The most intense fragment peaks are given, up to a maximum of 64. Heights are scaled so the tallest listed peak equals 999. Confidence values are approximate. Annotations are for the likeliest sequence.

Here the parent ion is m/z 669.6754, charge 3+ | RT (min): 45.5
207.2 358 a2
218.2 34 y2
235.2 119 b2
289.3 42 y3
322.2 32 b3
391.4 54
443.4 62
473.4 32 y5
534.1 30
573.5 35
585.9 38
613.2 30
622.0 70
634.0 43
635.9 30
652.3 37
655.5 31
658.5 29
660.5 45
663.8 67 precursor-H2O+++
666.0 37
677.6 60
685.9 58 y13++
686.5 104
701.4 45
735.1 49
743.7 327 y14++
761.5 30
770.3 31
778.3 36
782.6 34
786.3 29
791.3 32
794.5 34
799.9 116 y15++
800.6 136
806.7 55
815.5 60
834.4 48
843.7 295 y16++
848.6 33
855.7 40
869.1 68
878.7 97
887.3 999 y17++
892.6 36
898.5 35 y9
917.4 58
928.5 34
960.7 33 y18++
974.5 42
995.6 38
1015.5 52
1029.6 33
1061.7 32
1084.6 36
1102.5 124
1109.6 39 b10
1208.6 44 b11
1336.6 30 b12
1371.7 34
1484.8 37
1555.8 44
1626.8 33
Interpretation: SFSSIDSNRDVQPTALAAK
Match confidence: 0.99
Could also be: none close
Mods: none
Chemical formula: C85H139N25O31
Monoisotopic mass: 2006.0069 Da
Precursor error: -1.3 ppm
Intensity explained: 54%
Cleavages seen: 12 of 18
Protein's organism: Pogona vitticeps
Measured neutral mass: 2006.004 Da
Order not shown by the fragments: S7-D10, P13-T14, A15-L16, A18-K19

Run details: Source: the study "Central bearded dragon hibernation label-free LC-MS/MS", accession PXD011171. Sample: Pogona vitticeps. Protease for the digest: trypsin. The spectra were recorded on Orbitrap Fusion Lumos. Expect fragment mass errors of up to 0.5 m/z.